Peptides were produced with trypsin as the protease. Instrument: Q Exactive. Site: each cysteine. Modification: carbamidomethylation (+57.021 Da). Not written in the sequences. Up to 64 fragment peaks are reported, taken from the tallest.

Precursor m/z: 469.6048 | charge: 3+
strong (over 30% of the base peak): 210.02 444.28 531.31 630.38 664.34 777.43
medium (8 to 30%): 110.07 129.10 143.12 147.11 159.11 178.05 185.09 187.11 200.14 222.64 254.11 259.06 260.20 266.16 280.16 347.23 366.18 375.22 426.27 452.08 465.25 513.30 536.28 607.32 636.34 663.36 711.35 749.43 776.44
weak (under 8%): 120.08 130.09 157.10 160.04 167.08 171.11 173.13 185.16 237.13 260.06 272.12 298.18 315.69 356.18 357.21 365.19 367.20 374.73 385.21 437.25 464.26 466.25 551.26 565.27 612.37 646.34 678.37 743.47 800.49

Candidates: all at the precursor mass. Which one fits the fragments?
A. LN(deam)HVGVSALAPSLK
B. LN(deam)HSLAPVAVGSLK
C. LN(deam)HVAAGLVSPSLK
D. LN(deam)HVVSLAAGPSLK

It's C: LN(deam)HVAAGLVSPSLK.

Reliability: 0.95
Annotated peaks: 110.07 is imm(H) | 129.10 is y1-H2O | 130.09 is y1-NH3 | 143.12 is int VA-CO | 147.11 is y1 | 157.10 is int SP-CO | 159.11 is int VS-CO | 167.08 is int SP-H2O | 171.11 is int VA | 185.09 is int SP | 187.11 is int VS | 222.64 is y4(2+) | 237.13 is int HV | 254.11 is int SPS-H2O | 260.20 is y2 | 266.16 is y5(2+) | 272.12 is int SPS | 280.16 is int PSL-H2O | 298.18 is int PSL | 315.69 is y6(2+) | 347.23 is y3 | 357.21 is int GLVS | 366.18 is b3 | 385.21 is int SPSL | 426.27 is y4-H2O | 437.25 is a4 | 444.28 is y4 | 465.25 is b4 | 513.30 is y5-H2O | 531.31 is y5 | 536.28 is b5 | 607.32 is b6 | 612.37 is y6-H2O | 630.38 is y6 | 636.34 is a7 | 664.34 is b7 | 743.47 is y7 | 749.43 is a8 | 777.43 is b8 | 800.49 is y8